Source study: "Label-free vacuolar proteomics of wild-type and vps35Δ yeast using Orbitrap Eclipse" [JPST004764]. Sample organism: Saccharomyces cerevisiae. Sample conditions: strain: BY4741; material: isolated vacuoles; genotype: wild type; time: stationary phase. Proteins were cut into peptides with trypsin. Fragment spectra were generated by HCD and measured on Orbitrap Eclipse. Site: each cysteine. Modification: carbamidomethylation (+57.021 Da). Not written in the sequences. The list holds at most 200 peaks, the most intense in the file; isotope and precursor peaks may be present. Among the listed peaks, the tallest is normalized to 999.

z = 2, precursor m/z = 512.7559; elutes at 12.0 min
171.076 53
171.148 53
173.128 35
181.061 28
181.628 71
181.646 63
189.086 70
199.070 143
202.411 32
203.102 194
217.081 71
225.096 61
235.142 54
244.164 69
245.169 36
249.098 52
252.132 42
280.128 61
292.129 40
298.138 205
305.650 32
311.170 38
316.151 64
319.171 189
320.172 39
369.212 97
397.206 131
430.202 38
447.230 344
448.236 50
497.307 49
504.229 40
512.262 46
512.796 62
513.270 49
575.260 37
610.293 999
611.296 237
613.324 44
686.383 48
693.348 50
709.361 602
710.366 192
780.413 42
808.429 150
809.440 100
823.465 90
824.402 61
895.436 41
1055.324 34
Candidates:
  ESVVYQGSR, 0.99
Modifications: none; Bonds covered: 5 of 8; Taxon: Saccharomyces cerevisiae; Termini: one end was not made by the enzyme; Order taken from the database: E1-S2, G7-R9
Marked peaks: 319.171: y3; 447.230: y4; 610.293: y5; 305.650: y5++; 709.361: y6; 808.429: y7; 217.081: b2; 316.151: b3; 430.202: y4-NH3; 199.070: b2-H2O; 298.138: b3-H2O; 397.206: b4-H2O; 189.086: a2; 292.129: int. YQ; 320.172: y3 isotope; 448.236: y4 isotope; 611.296: y5 isotope; 710.366: y6 isotope